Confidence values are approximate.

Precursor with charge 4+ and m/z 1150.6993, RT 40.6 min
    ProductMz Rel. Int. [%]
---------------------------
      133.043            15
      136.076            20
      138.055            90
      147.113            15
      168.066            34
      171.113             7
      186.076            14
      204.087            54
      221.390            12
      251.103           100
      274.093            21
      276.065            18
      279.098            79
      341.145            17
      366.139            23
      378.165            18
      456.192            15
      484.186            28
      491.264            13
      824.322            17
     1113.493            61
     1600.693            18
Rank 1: DYVC[+57.0215]DGQEDC[+57.0215]KDGSDELDC[+57.0215]GPTPPC[+57.0215]EPNEFPC[+57.0215]GNGHC[+57.0215]ALK
Probability correct: 0.60
Competing matches: anything else (prob. 0.40)
Observed mass: 4598.768 Da
Peak identities:
133.04	imm(C(cam))
136.08	imm(Y)
147.11	y1
251.10	a2
276.07	int. C[+57.0215]D
279.10	b2
341.15	int. EPN
378.17	b3
456.19	int. TPPC[+57.0215]
484.19	int. PPC[+57.0215]E
491.26	y4
1113.49	y10
1600.69	y14

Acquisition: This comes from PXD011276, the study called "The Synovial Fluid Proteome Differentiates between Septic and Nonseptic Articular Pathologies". Organism of origin: Equus caballus. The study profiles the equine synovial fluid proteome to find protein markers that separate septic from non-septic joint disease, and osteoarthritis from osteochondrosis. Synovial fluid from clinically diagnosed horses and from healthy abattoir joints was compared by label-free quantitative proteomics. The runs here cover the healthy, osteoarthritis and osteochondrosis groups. Sample details: material: synovial fluid; health: osteoarthritis; extract: ProteoMiner low-abundance protein enrichment, on-bead tryptic digest. Digestion: trypsin. Instrument used: Q Exactive.